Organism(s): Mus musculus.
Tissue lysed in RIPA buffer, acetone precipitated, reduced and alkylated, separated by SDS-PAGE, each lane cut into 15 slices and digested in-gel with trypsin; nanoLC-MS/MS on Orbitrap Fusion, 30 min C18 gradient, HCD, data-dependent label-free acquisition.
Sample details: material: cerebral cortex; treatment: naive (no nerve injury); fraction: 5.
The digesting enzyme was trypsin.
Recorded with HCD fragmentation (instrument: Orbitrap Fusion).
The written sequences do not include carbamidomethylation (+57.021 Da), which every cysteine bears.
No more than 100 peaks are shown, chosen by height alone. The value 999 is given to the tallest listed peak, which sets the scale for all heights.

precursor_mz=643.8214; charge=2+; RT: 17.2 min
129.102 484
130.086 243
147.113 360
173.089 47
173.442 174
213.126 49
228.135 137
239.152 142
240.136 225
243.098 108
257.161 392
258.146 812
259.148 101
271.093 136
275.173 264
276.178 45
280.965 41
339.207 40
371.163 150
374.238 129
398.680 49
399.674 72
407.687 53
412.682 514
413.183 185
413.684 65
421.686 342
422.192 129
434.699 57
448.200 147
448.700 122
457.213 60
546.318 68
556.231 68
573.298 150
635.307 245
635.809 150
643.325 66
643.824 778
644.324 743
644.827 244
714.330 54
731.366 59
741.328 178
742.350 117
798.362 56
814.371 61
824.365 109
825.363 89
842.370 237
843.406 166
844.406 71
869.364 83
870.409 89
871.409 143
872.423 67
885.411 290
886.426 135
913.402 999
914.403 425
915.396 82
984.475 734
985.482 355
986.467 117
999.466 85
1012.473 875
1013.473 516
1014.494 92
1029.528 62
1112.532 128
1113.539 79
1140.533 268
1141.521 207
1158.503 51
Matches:
1) (+26)-DEERGQTAVQK (85%)
Modifications: an acetaldehyde adduct on the N-terminus | Matched intensity: 81% | Cleavages seen: 8 of 10 | Measured neutral mass: 1285.628 Da | Order not shown by the fragments: E3-R4, G5-Q6
Annotated peaks: y1 (147.113), y2 (275.173), y3 (374.238), y5 (546.318), y10^2 (573.298), b2 (271.093), b4 (556.231), b6 (741.328), b6^2 (371.163), b7 (842.370), b7^2 (421.686), b8 (913.402), b8^2 (457.213), b9 (1012.473), b10 (1140.533), y1-18 (129.102), y1-17 (130.086), y2-18 (257.161), y2-17 (258.146), b7-18 (824.365), b7-18^2 (412.682), b8-18^2 (448.200), a2 (243.098), a7 (814.371), a8 (885.411), a9 (984.475), a10 (1112.532), prec-17^2 (635.307), prec^2 (643.824), int VQ (228.135), y2-17 iso1 (259.148), y2 iso1 (276.178), b7-18^2 iso1 (413.183), b7-18^2 iso2 (413.684), b8-18^2 iso1 (448.700), prec-17^2 iso1 (635.809), prec^2 iso1 (644.324), prec^2 iso2 (644.827), b7-18 iso1 (825.363), b8 iso1 (914.403), a9 iso1 (985.482), b9 iso1 (1013.473), a10 iso1 (1113.539)